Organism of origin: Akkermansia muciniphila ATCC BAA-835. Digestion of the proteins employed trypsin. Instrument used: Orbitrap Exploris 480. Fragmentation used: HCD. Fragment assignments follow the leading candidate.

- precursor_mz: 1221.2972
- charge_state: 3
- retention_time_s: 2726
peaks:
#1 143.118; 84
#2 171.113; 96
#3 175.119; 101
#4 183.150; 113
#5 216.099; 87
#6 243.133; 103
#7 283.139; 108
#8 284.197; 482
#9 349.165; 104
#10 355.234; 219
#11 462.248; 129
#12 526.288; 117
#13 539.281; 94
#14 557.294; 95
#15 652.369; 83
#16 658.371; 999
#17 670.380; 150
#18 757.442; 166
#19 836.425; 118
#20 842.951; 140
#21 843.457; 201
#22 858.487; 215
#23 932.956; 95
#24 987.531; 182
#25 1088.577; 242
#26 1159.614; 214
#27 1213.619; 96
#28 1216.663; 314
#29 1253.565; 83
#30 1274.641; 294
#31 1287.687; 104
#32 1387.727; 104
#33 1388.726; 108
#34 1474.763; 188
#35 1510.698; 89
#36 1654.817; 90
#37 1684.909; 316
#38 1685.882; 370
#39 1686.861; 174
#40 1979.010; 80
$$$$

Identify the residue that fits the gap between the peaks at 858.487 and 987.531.
The gap equals 129.044 and corresponds to glutamate (E), which has a residue mass of 129.043.

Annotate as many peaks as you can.
658.371 y5, 284.197 b3, 1684.909 y15, 1274.641 y11, 1088.577 y9, 355.234 b4, 858.487 y7, 843.457 y15^2+ 13C, 1474.763 y13, 987.531 y8, 757.442 y6, 842.951 y15^2+, 462.248 y3, 526.288 internal PISLD, 1388.726 y12 13C, 1387.727 y12, 349.165 y2, 243.133 internal EL, 175.119 y1, 171.113 b2, 1213.619 b12-NH3, 932.956 b17^2+, 143.118 a2

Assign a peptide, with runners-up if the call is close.
GILAPDTEFSKADYVQELPISLDATETVPVLC[+71.0371]R
Estimated confidence: 90%

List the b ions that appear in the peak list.
b2, b3, b4 and b17.

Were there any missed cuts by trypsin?
1, C-terminal to K11.

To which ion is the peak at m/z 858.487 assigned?
Ion y7 is the peak at m/z 858.487: the last 7 residues (TVPVLCR), charge 1+.

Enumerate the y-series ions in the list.
y1, y2, y3, y5, y6, y7, y8, y9, y11, y12, y13 and y15.